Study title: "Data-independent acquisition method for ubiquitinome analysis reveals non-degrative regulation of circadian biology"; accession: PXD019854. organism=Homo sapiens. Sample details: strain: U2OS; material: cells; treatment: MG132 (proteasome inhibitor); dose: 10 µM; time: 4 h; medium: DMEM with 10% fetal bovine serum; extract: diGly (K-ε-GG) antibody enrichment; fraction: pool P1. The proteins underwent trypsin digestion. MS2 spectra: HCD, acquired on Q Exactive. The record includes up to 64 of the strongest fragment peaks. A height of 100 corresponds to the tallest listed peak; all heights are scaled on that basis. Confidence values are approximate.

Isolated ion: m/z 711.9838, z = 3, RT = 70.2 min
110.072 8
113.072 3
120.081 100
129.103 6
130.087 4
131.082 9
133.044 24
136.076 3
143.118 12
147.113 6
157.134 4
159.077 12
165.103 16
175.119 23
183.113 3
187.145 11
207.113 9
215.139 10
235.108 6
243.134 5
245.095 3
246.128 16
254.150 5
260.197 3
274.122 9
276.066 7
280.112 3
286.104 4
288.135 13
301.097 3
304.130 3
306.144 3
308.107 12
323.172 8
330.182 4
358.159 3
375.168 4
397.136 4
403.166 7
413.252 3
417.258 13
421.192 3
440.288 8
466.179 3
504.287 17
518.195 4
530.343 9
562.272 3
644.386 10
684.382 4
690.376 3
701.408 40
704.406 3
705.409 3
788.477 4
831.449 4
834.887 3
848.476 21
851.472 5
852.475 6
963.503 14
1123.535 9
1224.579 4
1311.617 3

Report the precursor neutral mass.
Subtract 1.00728 from the m/z and multiply the result by 3: 2132.930 Da.

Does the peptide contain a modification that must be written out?
Yes. To report: carbamidomethylation on C4, carbamidomethylation on C10 and a diglycine remnant of ubiquitin on K16.

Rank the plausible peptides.
ASFC[Carbamidomethyl]LEDSTC[Carbamidomethyl]DFGNLK[GG]R
ID confidence: confident
Competing matches: none

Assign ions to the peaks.
175.119 is y1, 417.258 is y2, 530.343 is y3, 644.386 is y4, 701.408 is y5, 848.476 is y6, 963.503 is y7, 1123.535 is y8, 562.272 is y8++, 1224.579 is y9, 1311.617 is y10, 834.887 is y13++, 159.077 is b2, 306.144 is b3, 466.179 is b4, 684.382 is y5-NH3, 831.449 is y6-NH3, 288.135 is b3-H2O, 131.082 is a2, 207.113 is internal SF-CO, 215.139 is internal LE-CO, 235.108 is internal SF, 243.134 is internal LE, 246.128 is internal C[Carbamidomethyl]L-CO, 274.122 is internal C[Carbamidomethyl]L, 276.066 is internal C[Carbamidomethyl]D, 280.112 is internal FC[Carbamidomethyl]-CO, 308.107 is internal FC[Carbamidomethyl], 358.159 is internal LED, 403.166 is internal C[Carbamidomethyl]LE, 421.192 is internal FC[Carbamidomethyl]L, 518.195 is internal C[Carbamidomethyl]LED, 120.081 is F immonium, 133.044 is C(cam) immonium

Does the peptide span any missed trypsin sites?
Missed sites: 0.

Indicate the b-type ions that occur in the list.
b2, b3 and b4.